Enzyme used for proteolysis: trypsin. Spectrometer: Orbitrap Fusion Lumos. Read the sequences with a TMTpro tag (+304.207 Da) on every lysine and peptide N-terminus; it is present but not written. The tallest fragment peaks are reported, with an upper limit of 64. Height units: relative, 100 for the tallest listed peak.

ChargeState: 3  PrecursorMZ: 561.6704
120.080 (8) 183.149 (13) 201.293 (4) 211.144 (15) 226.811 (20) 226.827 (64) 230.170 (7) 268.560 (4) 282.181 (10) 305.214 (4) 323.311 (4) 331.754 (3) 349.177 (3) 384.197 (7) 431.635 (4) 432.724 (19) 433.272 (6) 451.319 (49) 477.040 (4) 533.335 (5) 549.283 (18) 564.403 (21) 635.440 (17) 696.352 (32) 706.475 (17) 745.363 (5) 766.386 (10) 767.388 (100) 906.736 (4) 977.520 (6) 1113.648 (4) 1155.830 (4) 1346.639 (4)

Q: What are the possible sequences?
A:
#1 EDFAPLAAIK (0.99)

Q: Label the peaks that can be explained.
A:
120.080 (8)[immonium F] 183.149 (13)[internal PL-CO] 201.293 (4)[unassigned] 211.144 (15)[internal PL] 226.811 (20)[unassigned] 226.827 (64)[unassigned] 230.170 (7)[unassigned] 268.560 (4)[unassigned] 282.181 (10)[internal APL] 305.214 (4)[intact tag] 323.311 (4)[unassigned] 331.754 (3)[unassigned] 349.177 (3)[unassigned] 384.197 (7)[unassigned] 431.635 (4)[unassigned] 432.724 (19)[unassigned] 433.272 (6)[unassigned] 451.319 (49)[y1] 477.040 (4)[unassigned] 533.335 (5)[unassigned] 549.283 (18)[b2] 564.403 (21)[y2] 635.440 (17)[y3] 696.352 (32)[b3] 706.475 (17)[y4] 745.363 (5)[unassigned] 766.386 (10)[unassigned] 767.388 (100)[b4] 906.736 (4)[unassigned] 977.520 (6)[b6] 1113.648 (4)[unassigned] 1155.830 (4)[unassigned] 1346.639 (4)[unassigned]

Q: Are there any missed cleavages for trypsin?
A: None.

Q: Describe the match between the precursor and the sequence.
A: That is an error of -0.4 ppm, since the calculated m/z is 561.6706.